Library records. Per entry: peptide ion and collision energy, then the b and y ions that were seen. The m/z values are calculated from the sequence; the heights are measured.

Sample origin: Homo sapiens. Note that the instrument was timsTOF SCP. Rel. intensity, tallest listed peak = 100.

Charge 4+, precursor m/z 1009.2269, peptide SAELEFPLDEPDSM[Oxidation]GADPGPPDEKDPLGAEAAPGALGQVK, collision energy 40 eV
288.119 [76] <b3>
385.232 [100] <y8^2+>
530.246 [59] <b5>
677.314 [10] <b6>
769.457 [89] <y8>

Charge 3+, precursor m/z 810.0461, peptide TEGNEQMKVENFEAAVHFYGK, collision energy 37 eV
231.098 [55] <b2>
288.119 [55] <b3>
326.166 [6] <y5^2+>
367.198 [72] <y3>
375.700 [13] <y6^2+>
402.162 [98] <b4>
446.737 [70] <y8^2+>
511.259 [63] <y9^2+>
514.266 [69] <y4>
531.205 [55] <b5>
573.758 [67] <b10^2+>
630.780 [41] <b11^2+>
641.814 [45] <y11^2+>
651.325 [41] <y5>
659.263 [73] <b6>
704.314 [100] <b12^2+>
706.336 [52] <y12^2+>
750.393 [80] <y6>
755.870 [45] <y13^2+>
768.835 [65] <b13^2+>
819.917 [20] <y14^2+>
821.430 [77] <y7>
885.438 [46] <y15^2+>
892.468 [36] <y8>
1017.467 [21] <b9>
1021.510 [29] <y9>
1031.470 [34] <b18^2+>
1099.520 [65] <y19^2+>
1282.621 [53] <y11>

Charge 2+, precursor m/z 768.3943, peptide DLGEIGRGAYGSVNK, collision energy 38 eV
528.266 [100] <b5>
738.378 [10] <y7>
741.389 [82] <b7>
869.448 [83] <b9>
1008.522 [79] <y10>
1032.511 [61] <b10>
1307.670 [43] <y13>

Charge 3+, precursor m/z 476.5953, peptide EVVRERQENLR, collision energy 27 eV
385.219 [60] <b6^2+>
402.246 [51] <y3>
408.228 [84] <y6^2+>
449.249 [98] <b7^2+>
472.749 [62] <y7^2+>
513.770 [100] <b8^2+>
531.289 [55] <y4>
550.800 [59] <y8^2+>
570.791 [51] <b9^2+>
613.330 [60] <b5>
627.333 [48] <b10^2+>
659.347 [62] <y5>
815.448 [37] <y6>

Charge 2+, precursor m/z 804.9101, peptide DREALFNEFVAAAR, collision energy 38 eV
472.215 [56] <b4>
634.367 [72] <y6>
732.367 [100] <b6>
877.453 [61] <y8>
975.453 [41] <b8>

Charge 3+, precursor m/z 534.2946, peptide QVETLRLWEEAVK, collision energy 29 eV
228.134 [85] <b2>
446.261 [100] <y4>
572.330 [60] <y9^2+>
575.304 [24] <y5>
622.854 [94] <y10^2+>
687.375 [71] <y11^2+>
874.467 [82] <y7>

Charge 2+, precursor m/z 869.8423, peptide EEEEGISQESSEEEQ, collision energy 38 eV
259.092 [50] <b2>
276.119 [76] <y2>
388.135 [98] <b3>
405.162 [53] <y3>
517.178 [40] <b4>
534.204 [54] <y4>
574.199 [100] <b5>
621.236 [48] <y5>
687.283 [93] <b6>
708.268 [49] <y6>
774.315 [33] <b7>
837.311 [70] <y7>
902.374 [38] <b8>
965.369 [30] <y8>
1031.416 [43] <b9>
1052.401 [77] <y9>
1118.448 [23] <b10>
1222.507 [39] <y11>
1334.523 [16] <b12>
1463.566 [46] <b13>

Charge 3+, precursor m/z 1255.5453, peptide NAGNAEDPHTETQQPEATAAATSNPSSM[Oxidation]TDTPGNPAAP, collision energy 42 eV
355.198 [91] <y4>
428.189 [100] <b5>
469.241 [97] <y5>
623.315 [97] <y7>
672.258 [71] <b7>
895.882 [23] <b17^2+>
1017.443 [95] <b20^2+>
1147.002 [84] <b23^2+>
1413.099 [10] <b28^2+>

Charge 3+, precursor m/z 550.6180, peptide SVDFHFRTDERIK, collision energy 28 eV
302.135 [43] <b3>
449.203 [78] <b4>
532.796 [63] <y8^2+>
545.341 [6] <y4>
553.257 [44] <b9^2+>
586.262 [65] <b5>
601.325 [87] <y9^2+>
674.860 [48] <y10^2+>
732.373 [100] <y11^2+>
733.330 [16] <b6>
752.371 [50] <b12^2+>
781.907 [60] <y12^2+>

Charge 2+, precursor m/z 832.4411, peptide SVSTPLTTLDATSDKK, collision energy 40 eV
274.140 [89] <b3>
275.208 [66] <y2>
472.240 [70] <b5>
477.267 [97] <y4>
578.314 [65] <y5>
585.324 [100] <b6>
649.352 [96] <y6>
764.378 [61] <y7>
787.420 [55] <b8>
877.463 [68] <y8>
978.510 [35] <y9>
1079.558 [67] <y10>
1289.695 [37] <y12>

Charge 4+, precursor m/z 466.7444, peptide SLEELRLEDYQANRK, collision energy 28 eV
308.680 [56] <y5^2+>
390.212 [65] <y6^2+>
417.257 [50] <y3>
459.209 [25] <b4>
488.294 [100] <y4>
616.353 [42] <y5>
646.839 [61] <y10^2+>
703.381 [36] <y11^2+>
728.394 [44] <b6>
767.902 [79] <y12^2+>
779.416 [32] <y6>
832.424 [48] <y13^2+>
841.478 [9] <b7>
894.443 [24] <y7>
1023.485 [24] <y8>

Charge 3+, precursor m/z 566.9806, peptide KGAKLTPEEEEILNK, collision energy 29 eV
261.156 [34] <y2>
300.197 [41] <b6^2+>
348.724 [51] <b7^2+>
373.208 [43] <y6^2+>
374.240 [57] <y3>
385.256 [14] <b4>
413.245 [34] <b8^2+>
477.766 [100] <b9^2+>
487.324 [41] <y4>
498.340 [80] <b5>
542.288 [40] <b10^2+>
550.777 [44] <y9^2+>
599.388 [46] <b6>
601.301 [38] <y10^2+>
606.809 [43] <b11^2+>
616.366 [42] <y5>
663.351 [37] <b12^2+>
719.893 [34] <b13^2+>
721.891 [34] <y12^2+>
745.409 [25] <y6>
776.914 [47] <b14^2+>
785.920 [45] <y14^2+>
825.483 [25] <b8>
874.452 [27] <y7>
1003.494 [21] <y8>
1083.568 [17] <b10>
1100.547 [15] <y9>
1212.611 [21] <b11>
1314.679 [26] <y11>

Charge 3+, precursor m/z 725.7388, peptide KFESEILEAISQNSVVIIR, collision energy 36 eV
401.287 [12] <y3>
492.245 [33] <b4>
500.355 [39] <y4>
524.271 [58] <b9^2+>
564.840 [71] <y10^2+>
580.814 [46] <b10^2+>
599.424 [100] <y5>
621.288 [55] <b5>
686.456 [17] <y6>
734.372 [36] <b6>
745.380 [48] <b13^2+>
788.896 [60] <b14^2+>
800.499 [47] <y7>
847.456 [46] <b7>
928.557 [15] <y8>
976.499 [49] <b8>
1015.589 [34] <y9>
1047.536 [42] <b9>
1128.674 [34] <y10>
1199.711 [44] <y11>

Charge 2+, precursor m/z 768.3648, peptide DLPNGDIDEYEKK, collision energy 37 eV
275.208 [100] <y2>
326.171 [64] <b3>
440.214 [5] <b4>
497.235 [29] <b5>
567.314 [27] <y4>
612.262 [42] <b6>
696.356 [42] <y5>
725.346 [6] <b7>
811.383 [42] <y6>
924.467 [11] <y7>
1039.494 [30] <y8>
1096.516 [32] <y9>
1210.559 [36] <y10>